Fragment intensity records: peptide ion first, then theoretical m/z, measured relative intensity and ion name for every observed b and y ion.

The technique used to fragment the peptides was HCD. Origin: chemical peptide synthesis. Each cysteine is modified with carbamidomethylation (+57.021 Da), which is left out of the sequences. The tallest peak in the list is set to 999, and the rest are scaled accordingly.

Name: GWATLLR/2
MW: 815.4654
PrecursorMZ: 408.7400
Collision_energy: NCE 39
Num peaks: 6
175.119 649 y1
244.108 357 b2
288.203 156 y2
401.287 152 y3
502.335 401 y4
573.372 999 y5

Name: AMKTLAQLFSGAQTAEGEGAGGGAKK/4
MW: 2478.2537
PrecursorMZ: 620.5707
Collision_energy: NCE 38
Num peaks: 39
147.113 335 y1
203.085 108 b2
230.648 28 y5²⁺
259.158 100 y6²⁺
273.159 25 b5²⁺
275.208 212 y2
294.677 143 y7²⁺
308.678 87 b6²⁺
323.188 75 y8²⁺
331.180 51 b3
346.245 130 y3
372.707 204 b7²⁺
403.266 113 y4
416.220 142 y10²⁺
432.228 124 b4
460.288 152 y5
480.741 67 y11²⁺
517.309 619 y6
545.312 281 b5
546.299 79 b10²⁺
566.783 182 y13²⁺
588.346 199 y7
616.349 411 b6
630.813 127 y14²⁺
645.368 777 y8
666.331 167 y15²⁺
694.842 313 y16²⁺
738.358 542 y17²⁺
744.407 623 b7
774.410 160 y9
811.892 234 y18²⁺
831.432 999 y10
857.491 307 b8
868.434 56 y19²⁺
960.474 626 y11
1031.512 563 y12
1132.559 574 y13
1260.618 66 y14
1388.676 41 y16

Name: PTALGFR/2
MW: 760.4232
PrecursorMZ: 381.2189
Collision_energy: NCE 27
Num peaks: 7
175.119 116 y1
199.108 277 b2
270.145 96 b3
379.209 233 y3
492.293 260 y4
563.330 833 y5
664.378 999 y6

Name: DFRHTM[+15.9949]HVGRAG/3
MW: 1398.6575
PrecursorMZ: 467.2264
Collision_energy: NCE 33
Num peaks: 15
147.076 64 y2
278.635 152 b4²⁺
298.667 586 y6²⁺
329.159 187 b5²⁺
360.199 871 y4
372.185 92 y7²⁺
402.677 157 b6²⁺
419.204 127 b3
422.708 84 y8²⁺
459.267 999 y5
471.206 126 b7²⁺
556.263 168 b4
596.326 561 y6
657.310 86 b5
804.346 115 b6

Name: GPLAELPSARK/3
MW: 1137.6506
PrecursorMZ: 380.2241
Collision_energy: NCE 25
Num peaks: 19
147.113 15 y1
155.081 320 b2
268.166 77 b3
279.672 417 y5²⁺
303.214 7 y2
336.214 157 y6²⁺
339.203 42 b4
374.251 37 y3
400.735 86 y7²⁺
436.253 388 y8²⁺
461.283 230 y4
468.245 87 b5
492.795 406 y9²⁺
541.322 35 y10²⁺
558.336 999 y5
581.329 31 b6
671.420 131 y6
800.462 90 y7
871.500 35 y8

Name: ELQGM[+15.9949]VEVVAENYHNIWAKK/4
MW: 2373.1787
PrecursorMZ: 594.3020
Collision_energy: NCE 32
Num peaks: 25
147.113 288 y1
243.134 103 b2
275.208 116 y2
346.245 69 y3
371.193 54 b3
428.214 65 b4
491.593 51 y12³⁺
530.290 59 y8²⁺
532.324 81 y4
575.249 134 b5
587.312 126 y9²⁺
651.833 276 y10²⁺
674.318 186 b6
687.352 999 y11²⁺
736.886 700 y12²⁺
759.451 80 y6
786.420 566 y13²⁺
803.360 114 b7
850.941 140 y14²⁺
896.510 132 y7
902.429 87 b8
1059.573 52 y8
1173.616 52 y9
1302.659 42 y10
1373.696 45 y11